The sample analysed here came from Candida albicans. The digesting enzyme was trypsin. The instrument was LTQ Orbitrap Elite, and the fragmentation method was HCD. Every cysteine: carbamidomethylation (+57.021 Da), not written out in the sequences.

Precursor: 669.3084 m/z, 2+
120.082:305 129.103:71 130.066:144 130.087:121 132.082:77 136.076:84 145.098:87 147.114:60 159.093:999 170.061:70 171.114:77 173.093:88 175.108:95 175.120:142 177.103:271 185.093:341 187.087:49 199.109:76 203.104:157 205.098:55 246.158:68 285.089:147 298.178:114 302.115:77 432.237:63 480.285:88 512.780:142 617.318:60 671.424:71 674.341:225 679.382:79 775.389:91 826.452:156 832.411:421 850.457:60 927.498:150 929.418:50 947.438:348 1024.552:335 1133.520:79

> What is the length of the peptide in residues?
Residue count: 12.

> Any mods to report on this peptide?
Modifications to report: none.

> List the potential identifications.
1) GFWDGTGGQWAR, near certain, 99%

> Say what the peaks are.
120.082 immonium F
159.093 immonium W
175.120 y1
177.103 a2
187.087 b2-18
205.098 b2
246.158 y2
302.115 int(WD)
432.237 y3
617.318 y5
674.341 y6
775.389 y7
832.411 y8
947.438 y9
1133.520 y10

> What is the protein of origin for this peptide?
NAD(P)H quinone oxidoreductase PST2 (PST2, Q59Y37), residues 91 to 102.

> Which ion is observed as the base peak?
m/z 159.093 corresponds to immonium W, i.e. the immonium ion of tryptophan.

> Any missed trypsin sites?
The peptide contains none.